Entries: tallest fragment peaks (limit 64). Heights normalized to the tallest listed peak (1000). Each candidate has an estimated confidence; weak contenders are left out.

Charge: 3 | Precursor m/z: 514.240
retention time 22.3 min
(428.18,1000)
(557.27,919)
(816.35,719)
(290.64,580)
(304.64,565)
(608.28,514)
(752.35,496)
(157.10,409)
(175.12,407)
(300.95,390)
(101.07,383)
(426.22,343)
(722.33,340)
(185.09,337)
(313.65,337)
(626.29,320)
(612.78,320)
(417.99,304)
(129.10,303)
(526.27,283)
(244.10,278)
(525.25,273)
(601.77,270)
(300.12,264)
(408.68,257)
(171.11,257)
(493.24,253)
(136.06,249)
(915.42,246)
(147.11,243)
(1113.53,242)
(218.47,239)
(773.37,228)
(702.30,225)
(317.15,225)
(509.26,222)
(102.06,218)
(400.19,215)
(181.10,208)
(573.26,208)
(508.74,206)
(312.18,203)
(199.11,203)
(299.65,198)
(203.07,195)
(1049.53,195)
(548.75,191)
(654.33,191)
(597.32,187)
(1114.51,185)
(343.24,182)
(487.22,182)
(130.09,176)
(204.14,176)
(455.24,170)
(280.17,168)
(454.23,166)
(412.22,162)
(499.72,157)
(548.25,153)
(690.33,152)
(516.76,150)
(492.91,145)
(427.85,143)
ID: PSDQPTVNEM[+15.9949]NHR
Estimated probability: 0.99
Runners-up: -
Elemental formula: C61H97N21O24S | Explained intensity: 56% | Bond coverage: 12 of 12 | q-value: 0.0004 | Precursor neutral mass: 1539.698 Da | Specificity: one end was not made by the enzyme | Residues the ladder does not order: none
Ion assignments: 428.18 b4, 557.27 y9++, 816.35 y6, 608.28 b6-H2O, 157.10 a2, 175.12 y1, 101.07 Imm-Q, 426.22 y3, 722.33 y12++, 185.09 b2, 626.29 b6, 612.78 y10-NH3++, 244.10 internal DQ, 300.12 b3, 408.68 y6++, 171.11 internal PT-CO, 915.42 y7, 1113.53 y9, 702.30 y5, 102.06 Imm-E, 400.19 a4, 181.10 internal PT-H2O, 573.26 y4, 508.74 y8++, 312.18 y2, 199.11 internal PT, 203.07 internal SD, 1049.53 y9-CH4SO, 548.75 y9-NH3++, 412.22 internal PTVN, 548.25 y9-H2O++, 690.33 y12-CH4SO++

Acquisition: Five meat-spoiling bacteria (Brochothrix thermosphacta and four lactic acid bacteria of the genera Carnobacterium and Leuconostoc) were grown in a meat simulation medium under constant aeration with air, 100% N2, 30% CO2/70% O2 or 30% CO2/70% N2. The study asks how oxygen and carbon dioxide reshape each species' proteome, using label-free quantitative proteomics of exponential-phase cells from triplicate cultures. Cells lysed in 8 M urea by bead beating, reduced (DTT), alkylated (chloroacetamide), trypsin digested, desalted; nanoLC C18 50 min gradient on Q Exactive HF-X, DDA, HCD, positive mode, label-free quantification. Sample conditions: material: bacterial cells; medium: meat simulation medium; time: exponential growth phase. Enzymatic digestion was performed using trypsin. Data were collected with HCD fragmentation on Q Exactive HF-X.